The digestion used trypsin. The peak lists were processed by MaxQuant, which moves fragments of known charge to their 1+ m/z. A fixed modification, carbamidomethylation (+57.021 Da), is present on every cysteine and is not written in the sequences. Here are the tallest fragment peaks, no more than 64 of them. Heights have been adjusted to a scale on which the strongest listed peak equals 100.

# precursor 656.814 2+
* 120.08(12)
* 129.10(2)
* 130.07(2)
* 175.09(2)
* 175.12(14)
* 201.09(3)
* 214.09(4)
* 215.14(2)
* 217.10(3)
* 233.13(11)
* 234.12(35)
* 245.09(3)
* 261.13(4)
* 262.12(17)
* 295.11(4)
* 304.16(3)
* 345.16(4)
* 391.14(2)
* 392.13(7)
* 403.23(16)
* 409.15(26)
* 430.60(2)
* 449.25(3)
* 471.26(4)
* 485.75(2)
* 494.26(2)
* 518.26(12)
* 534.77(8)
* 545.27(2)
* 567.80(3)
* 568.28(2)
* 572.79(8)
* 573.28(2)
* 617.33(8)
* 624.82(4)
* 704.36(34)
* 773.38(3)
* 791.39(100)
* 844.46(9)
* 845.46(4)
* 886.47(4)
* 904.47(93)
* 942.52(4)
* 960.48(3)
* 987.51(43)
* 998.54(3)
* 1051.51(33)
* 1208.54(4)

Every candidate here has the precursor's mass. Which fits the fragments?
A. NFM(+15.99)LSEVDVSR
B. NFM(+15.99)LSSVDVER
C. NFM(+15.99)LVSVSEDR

B.

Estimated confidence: very high, 99%
Interpreted peaks:
| m/z | ion |
|---|---|
| 791.39 | y7 |
| 904.47 | y8 |
| 987.51 | y9-CH4SO |
| 234.12 | a2 |
| 704.36 | y6 |
| 1051.51 | y9 |
| 409.15 | b3 |
| 262.12 | b2 |
| 403.23 | y3 |
| 175.12 | y1 |
| 120.08 | imm(F) |
| 518.26 | y4 |
| 233.13 | int(M(+15.99)L-CO) |
| 617.33 | y5 |
| 392.13 | b3-NH3 |
| 886.47 | y8-H2O |
| 345.16 | b3-CH4SO |
| 295.11 | int(FM(+15.99)) |
| 261.13 | int(M(+15.99)L) |
| 304.16 | y2 |
| 245.09 | b2-NH3 |
| 773.38 | y7-H2O |
| 545.27 | b5-CH4SO |